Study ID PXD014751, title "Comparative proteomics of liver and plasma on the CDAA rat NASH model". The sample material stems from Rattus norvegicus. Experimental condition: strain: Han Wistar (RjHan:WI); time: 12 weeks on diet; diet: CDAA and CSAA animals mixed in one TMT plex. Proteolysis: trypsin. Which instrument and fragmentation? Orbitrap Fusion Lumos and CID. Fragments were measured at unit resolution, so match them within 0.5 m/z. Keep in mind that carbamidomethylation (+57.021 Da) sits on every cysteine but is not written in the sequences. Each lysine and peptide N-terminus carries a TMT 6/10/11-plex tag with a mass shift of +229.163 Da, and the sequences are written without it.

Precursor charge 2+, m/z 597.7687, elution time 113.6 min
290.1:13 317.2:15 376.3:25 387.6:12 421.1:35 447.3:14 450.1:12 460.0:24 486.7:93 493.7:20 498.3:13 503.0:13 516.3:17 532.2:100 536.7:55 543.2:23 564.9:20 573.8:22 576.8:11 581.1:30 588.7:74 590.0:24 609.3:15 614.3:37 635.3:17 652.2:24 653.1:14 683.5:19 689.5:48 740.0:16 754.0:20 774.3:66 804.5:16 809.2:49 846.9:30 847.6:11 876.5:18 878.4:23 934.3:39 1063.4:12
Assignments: 317.2 [b1], 421.1 [y3], 543.2 [b3], 581.1 [y4], 588.7 [precursor-H2O 2+], 614.3 [b4], 652.2 [y5], 774.3 [b5], 878.4 [y7], 934.3 [b6], 1063.4 [b7]
Potential peptides:
1. SPEACCEL (0.99)
Mods: only the fixed ones
Matched intensity: 33%
Bond coverage: 6 of 7
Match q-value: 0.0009
Protein: Uroporphyrinogen decarboxylase (Urod, P32362)
Position in protein: 58-65
Taxon: Rattus norvegicus
Neutral mass: 1193.523 Da